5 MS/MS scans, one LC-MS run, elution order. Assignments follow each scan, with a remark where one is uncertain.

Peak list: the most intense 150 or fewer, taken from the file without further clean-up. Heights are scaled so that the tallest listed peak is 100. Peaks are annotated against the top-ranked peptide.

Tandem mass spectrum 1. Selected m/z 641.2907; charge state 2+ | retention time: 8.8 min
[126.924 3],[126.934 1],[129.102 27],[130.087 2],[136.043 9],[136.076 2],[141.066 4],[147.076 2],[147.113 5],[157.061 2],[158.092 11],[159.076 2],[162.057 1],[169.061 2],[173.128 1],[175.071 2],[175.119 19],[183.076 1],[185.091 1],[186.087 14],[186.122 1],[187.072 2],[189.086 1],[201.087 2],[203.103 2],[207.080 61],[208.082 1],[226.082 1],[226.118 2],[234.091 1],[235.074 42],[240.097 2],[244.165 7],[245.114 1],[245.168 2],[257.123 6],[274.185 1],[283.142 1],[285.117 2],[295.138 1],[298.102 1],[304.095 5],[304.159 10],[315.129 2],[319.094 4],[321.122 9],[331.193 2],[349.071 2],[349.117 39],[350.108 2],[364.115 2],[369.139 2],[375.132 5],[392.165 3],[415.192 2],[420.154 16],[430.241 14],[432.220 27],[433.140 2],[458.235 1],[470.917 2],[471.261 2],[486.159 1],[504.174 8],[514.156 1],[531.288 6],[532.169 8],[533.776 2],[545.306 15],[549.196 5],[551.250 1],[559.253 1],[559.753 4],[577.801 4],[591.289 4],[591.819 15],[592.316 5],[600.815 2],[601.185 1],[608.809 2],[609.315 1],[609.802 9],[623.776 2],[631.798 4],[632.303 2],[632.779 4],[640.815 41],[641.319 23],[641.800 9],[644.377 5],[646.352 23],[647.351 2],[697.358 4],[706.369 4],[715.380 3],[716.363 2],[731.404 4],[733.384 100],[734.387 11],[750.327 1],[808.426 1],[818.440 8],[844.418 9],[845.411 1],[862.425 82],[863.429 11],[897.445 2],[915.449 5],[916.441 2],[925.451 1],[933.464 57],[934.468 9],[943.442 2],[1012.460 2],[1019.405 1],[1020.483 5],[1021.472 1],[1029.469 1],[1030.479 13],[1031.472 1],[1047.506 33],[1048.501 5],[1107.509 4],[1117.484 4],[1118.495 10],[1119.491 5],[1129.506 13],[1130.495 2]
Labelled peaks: 175.119 (y1 +R); 304.159 (y2 +E); 432.220 (y3 +Q); 545.306 (y4 +I); 646.352 (y5 +T); 733.384 (y6 +S); 862.425 (y7 +E); 933.464 (y8 +A); 1047.506 (y9 +N); 235.074 (b2 +M(+31.99)A); 349.117 (b3 +N); 420.154 (b4 +A); 549.196 (b5 +E); 158.092 (y1-NH3); 415.192 (y3-NH3); 715.380 (y6-H2O); 716.363 (y6-NH3); 844.418 (y7-H2O); 915.449 (y8-H2O); 916.441 (y8-NH3); 458.235 (y8-H2O 2+); 1030.479 (y9-NH3); 532.169 (b5-NH3); 136.043 (a1); 207.080 (a2); 321.122 (a3); 632.779 (prec-NH3 2+); 183.076 (int. AE-H2O); 186.087 (int. AN); 189.086 (int. ST); 201.087 (int. AE); 257.123 (int. ANA); 315.129 (int. NAE); 208.082 (a2 M+1); 647.351 (y5 M+1); 734.387 (y6 M+1); 863.429 (y7 M+1); 934.468 (y8 M+1); 1048.501 (y9 M+1)
Matches: {"M(+31.99)ANAESTIQER": 0.85, "another sequence or form": 0.15}
Measured neutral mass: 1280.567 Da

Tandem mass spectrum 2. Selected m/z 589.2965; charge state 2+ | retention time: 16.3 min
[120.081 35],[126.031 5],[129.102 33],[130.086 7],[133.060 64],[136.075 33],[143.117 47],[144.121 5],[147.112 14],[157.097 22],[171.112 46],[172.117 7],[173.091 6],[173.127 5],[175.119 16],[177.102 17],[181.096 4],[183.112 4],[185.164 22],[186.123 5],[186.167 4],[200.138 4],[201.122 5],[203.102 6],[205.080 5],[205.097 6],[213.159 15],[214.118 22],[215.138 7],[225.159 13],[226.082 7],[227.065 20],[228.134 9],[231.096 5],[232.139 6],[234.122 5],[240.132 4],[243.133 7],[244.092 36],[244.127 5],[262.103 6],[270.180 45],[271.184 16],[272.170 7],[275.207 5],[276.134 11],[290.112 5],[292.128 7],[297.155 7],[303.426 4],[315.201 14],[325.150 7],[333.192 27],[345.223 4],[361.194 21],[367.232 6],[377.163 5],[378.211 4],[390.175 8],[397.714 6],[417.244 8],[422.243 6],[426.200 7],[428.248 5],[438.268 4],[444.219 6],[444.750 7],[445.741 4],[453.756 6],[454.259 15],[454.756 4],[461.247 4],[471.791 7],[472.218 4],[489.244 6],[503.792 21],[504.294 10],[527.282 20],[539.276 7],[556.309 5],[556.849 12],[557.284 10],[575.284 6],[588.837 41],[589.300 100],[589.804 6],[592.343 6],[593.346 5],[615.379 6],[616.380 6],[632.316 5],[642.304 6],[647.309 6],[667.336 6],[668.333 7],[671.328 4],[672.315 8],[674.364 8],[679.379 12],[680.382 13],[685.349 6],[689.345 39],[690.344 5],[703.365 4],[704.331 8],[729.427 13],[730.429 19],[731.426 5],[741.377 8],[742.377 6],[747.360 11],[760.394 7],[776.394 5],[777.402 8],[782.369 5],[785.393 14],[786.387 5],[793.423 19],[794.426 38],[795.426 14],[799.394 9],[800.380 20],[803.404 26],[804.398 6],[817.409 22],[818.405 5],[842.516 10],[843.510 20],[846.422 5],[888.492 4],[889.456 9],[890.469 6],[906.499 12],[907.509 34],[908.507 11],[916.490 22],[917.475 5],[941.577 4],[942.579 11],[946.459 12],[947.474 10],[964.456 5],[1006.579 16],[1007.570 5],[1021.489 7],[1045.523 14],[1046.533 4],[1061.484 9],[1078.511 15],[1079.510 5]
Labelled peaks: 133.060 (y1 +N); 262.103 (y2 +E); 632.316 (y5 +KEI); 689.345 (y6 +G); 817.409 (y7 +Q); 964.456 (y8 +F); 1021.489 (y9 +G); 1078.511 (y10 +G); 157.097 (b2 +VG); 214.118 (b3 +G); 489.244 (b5 +FQ); 674.364 (b7 +GK); 803.404 (b8 +E); 916.490 (b9 +I); 1045.523 (b10 +E); 244.092 (y2-H2O); 671.328 (y6-H2O); 672.315 (y6-NH3); 799.394 (y7-H2O); 800.380 (y7-NH3); 946.459 (y8-H2O); 1061.484 (y10-NH3); 472.218 (b5-NH3); 785.393 (b8-H2O); 129.102 (a2); 186.123 (a3); 461.247 (a5); 888.492 (a9); 390.175 (int. GGFQ); 428.248 (int. GKEI); 120.081 (imm F); 690.344 (y6 M+1); 1046.533 (b10 M+1); 1079.510 (y10 M+1)
Matches: {"VGGFQGKEIEN": 0.99}
Measured neutral mass: 1176.578 Da

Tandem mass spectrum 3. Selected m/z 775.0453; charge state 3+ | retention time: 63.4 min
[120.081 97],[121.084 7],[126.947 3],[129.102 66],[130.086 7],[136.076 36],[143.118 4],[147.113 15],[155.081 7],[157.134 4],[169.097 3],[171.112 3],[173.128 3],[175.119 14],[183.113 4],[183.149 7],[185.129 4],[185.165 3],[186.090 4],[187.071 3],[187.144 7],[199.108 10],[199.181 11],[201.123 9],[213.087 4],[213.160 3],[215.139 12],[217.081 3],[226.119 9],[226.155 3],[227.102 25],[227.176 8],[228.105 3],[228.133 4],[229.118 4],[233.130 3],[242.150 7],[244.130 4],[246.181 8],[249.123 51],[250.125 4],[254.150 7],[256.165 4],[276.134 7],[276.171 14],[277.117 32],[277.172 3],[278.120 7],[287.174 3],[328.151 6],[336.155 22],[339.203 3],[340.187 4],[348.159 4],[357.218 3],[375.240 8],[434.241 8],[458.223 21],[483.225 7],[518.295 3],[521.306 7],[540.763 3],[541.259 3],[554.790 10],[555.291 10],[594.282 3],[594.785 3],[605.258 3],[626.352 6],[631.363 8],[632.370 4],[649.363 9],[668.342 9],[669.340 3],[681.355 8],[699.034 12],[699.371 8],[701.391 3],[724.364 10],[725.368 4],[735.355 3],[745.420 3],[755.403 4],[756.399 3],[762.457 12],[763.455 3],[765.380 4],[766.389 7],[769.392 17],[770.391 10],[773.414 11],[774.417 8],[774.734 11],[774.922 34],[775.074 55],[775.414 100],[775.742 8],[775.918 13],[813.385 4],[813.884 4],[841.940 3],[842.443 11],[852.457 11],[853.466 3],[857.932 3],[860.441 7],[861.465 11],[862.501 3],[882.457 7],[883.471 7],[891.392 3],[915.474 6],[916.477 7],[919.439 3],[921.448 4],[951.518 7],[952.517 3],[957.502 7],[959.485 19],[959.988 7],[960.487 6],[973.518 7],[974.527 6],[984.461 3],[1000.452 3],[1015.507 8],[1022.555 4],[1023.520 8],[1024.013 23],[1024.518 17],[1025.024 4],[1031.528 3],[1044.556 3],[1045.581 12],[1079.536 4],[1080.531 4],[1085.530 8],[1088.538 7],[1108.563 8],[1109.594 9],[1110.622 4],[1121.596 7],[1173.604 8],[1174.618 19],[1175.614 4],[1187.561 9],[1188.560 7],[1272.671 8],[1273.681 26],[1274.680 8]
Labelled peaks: 147.113 (y1 +K); 246.181 (y2 +V); 521.306 (y4 +FQ); 649.363 (y5 +Q); 762.457 (y6 +I); 842.443 (y14 2+); 959.485 (y16 2+ +SF); 1024.013 (y17 2+ +E); 1088.538 (y18 2+ +E); 277.117 (b2 +FE); 129.102 (y1-H2O); 130.086 (y1-NH3); 357.218 (y3-NH3); 745.420 (y6-NH3); 1015.507 (y17-NH3 2+); 1079.536 (y18-H2O 2+); 249.123 (a2); 120.081 (imm F); 121.084 (imm F M+1); 250.125 (a2 M+1); 278.120 (b2 M+1); 763.455 (y6 M+1); 959.988 (y16 2+ M+1); 960.487 (y16 2+ M+2); 1024.518 (y17 2+ M+1); 1025.024 (y17 2+ M+2)
Matches: {"FEESFSN(+0.98)EDKTFVIQFQVK": 0.65, "another sequence or form": 0.35}
Measured neutral mass: 2322.114 Da

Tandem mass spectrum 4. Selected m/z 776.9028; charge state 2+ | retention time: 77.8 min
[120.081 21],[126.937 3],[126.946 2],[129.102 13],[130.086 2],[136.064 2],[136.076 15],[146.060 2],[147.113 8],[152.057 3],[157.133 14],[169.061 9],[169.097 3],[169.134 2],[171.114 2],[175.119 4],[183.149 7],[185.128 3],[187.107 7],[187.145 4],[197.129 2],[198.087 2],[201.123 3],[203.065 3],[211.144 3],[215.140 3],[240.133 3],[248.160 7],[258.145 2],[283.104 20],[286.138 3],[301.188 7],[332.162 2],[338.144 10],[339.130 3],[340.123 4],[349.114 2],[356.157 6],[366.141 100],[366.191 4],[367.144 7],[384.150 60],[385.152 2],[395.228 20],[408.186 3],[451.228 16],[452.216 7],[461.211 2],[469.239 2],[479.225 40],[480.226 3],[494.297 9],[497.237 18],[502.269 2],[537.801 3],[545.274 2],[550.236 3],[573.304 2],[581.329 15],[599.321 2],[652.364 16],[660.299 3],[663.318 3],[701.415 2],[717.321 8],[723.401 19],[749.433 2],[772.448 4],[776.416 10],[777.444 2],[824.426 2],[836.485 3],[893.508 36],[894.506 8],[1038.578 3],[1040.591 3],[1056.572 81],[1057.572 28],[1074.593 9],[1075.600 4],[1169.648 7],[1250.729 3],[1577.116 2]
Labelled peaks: 147.113 (y1 +K); 248.160 (y2 +T); 395.228 (y3 +F); 494.297 (y4 +V); 581.329 (y5 +S); 652.364 (y6 +A); 723.401 (y7 +A); 836.485 (y8 +L); 893.508 (y9 +G); 1056.572 (y10 +Y); 1169.648 (y11 +I); 169.061 (b2 +AN(-17.03)); 283.104 (b3 +N); 384.150 (b4 +T); 497.237 (b5 +I); 660.299 (b6 +Y); 717.321 (b7 +G); 129.102 (y1-H2O); 130.086 (y1-NH3); 366.141 (b4-H2O); 479.225 (b5-H2O); 356.157 (a4); 469.239 (a5); 157.133 (int. LA-CO); 169.097 (int. SV-H2O); 171.114 (int. GL); 185.128 (int. LA); 187.107 (int. SV); 187.145 (int. TI-CO); 197.129 (int. TI-H2O); 215.140 (int. TI); 240.133 (int. ASV-H2O); 258.145 (int. ASV); 120.081 (imm F); 136.076 (imm Y); 367.144 (b4-H2O M+1); 385.152 (b4 M+1); 480.226 (b5-H2O M+1); 894.506 (y9 M+1); 1057.572 (y10 M+1)
Matches: {"AN(-17.03)NTIYGLAASVFTK": 0.60, "ANN(-17.03)TIYGLAASVFTK": 0.15, "another sequence or form": 0.25}
These differ only in where the modification sits.
Measured neutral mass: 1551.791 Da

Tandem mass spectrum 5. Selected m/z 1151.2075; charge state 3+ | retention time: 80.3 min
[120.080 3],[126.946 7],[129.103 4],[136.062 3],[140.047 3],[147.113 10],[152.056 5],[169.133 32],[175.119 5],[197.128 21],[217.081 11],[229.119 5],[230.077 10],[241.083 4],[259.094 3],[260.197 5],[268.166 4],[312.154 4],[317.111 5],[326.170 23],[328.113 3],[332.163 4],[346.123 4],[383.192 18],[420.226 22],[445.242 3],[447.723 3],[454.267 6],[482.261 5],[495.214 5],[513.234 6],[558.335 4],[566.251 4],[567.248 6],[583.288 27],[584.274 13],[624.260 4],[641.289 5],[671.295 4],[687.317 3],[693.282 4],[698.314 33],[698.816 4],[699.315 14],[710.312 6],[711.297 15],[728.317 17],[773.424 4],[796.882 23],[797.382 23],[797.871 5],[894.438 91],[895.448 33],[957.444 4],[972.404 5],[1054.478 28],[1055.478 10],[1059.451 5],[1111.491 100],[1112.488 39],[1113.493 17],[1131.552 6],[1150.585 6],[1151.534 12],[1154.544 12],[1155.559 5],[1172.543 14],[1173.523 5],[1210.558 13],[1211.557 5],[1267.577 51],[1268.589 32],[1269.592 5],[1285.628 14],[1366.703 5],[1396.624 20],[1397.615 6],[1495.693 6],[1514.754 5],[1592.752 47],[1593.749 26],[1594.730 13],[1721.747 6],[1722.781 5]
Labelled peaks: 147.113 (y1 +K); 260.197 (y2 +L); 420.226 (y3 +C(+57.02)); 583.288 (y4 +Y); 698.314 (y5 +D); 894.438 (y7 +PV); 447.723 (y7 2+); 1054.478 (y8 +C(+57.02)); 1111.491 (y9 +G); 1210.558 (y10 +V); 1267.577 (y11 +G); 1396.624 (y12 +E); 1495.693 (y13 +V); 1592.752 (y14 +P); 796.882 (y14 2+); 230.077 (b2 +DN); 317.111 (b3 +S); 513.234 (b5 +PV); 584.274 (b6 +A); 641.289 (b7 +G); 728.317 (b8 +S); 1172.543 (b12); 1285.628 (b13 +L); 129.103 (y1-H2O); 495.214 (b5-H2O); 566.251 (b6-H2O); 567.248 (b6-NH3); 624.260 (b7-NH3); 710.312 (b8-H2O); 711.297 (b8-NH3); 1154.544 (b12-H2O); 1366.703 (b14-H2O); 169.133 (int. PV-CO); 197.128 (int. PV); 217.081 (int. ES); 229.119 (int. VE); 241.083 (int. EE-H2O); 259.094 (int. EE); 268.166 (int. PVA); 312.154 (int. PVD); 326.170 (int. EPV); 328.113 (int. ESE-H2O); 332.163 (int. SPF); 346.123 (int. ESE); 383.192 (int. PVEG); 445.242 (int. PFSI); 482.261 (int. PVEGV); 120.080 (imm F); 699.315 (y5 M+1); 797.382 (y14 2+ M+1); 895.448 (y7 M+1); 1055.478 (y8 M+1); 1112.488 (y9 M+1); 1113.493 (y9 M+2); 1211.557 (y10 M+1); 1268.589 (y11 M+1); 1269.592 (y11 M+2); 1397.615 (y12 M+1); 1593.749 (y14 M+1)
Matches: {"DNSPVAGSPFSILVESEEPVEGVGC(+57.02)PVDYC(+57.02)LK selected as M+1": 0.99}
Measured neutral mass: 3450.601 Da (M+1 peak)

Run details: The digesting enzyme was trypsin. The peptide ions were fragmented by HCD.